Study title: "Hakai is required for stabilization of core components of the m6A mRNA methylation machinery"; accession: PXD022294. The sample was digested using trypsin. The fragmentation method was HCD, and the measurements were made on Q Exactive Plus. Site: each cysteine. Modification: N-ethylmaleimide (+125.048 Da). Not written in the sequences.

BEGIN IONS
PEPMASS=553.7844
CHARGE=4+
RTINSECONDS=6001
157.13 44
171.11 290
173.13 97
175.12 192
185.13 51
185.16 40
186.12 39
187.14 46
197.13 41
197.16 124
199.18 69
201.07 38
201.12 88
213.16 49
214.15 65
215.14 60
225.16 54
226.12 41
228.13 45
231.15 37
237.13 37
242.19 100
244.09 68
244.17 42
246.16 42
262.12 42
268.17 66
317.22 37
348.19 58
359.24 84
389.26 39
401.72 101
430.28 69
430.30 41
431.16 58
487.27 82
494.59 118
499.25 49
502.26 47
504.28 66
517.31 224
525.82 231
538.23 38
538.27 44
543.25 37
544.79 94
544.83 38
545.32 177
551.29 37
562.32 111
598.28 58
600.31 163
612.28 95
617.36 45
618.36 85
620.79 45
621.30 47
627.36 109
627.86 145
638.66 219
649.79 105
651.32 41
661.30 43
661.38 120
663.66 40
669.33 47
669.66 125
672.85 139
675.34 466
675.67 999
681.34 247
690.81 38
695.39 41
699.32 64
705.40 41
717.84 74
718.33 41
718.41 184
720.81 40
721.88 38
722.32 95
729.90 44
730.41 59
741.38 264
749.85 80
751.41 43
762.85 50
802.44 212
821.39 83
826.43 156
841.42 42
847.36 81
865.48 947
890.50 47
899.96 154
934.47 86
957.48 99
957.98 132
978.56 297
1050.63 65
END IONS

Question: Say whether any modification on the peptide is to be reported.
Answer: None.

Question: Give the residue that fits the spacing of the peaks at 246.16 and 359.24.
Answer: That is a gap of 113.08, so it matches leucine or isoleucine (L/I) (residue mass 113.08).

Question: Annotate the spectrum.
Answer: 175.12: y1 +R | 246.16: y2 +A | 359.24: y3 +L | 430.28: y4 +A | 517.31: y5 +S | 618.36: y6 +T | 705.40: y7 +S | 802.44: y8 +P | 401.72: y8^2+ | 672.85: y12^2+ | 741.38: y13^2+ +H | 494.59: y13^3+ | 826.43: y15^2+ +GL | 551.29: y15^3+ | 899.96: y16^2+ +F | 600.31: y16^3+ | 957.48: y17^2+ +D | 638.66: y17^3+ | 681.34: y18^3+ +Q | 171.11: b2 +AV | 543.25: internal-QREE | 957.98: y17^2+ isotope

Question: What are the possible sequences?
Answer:
  AVQDFGLHQREEPSTSALAR, confident
Likely also present: KIFGVTLSGGK [z=2] - 242.19: b2 | 348.19: y4 | 389.26: b3 | 562.32: y6 | 718.41: y8 | 865.48: y9 | 978.56: y10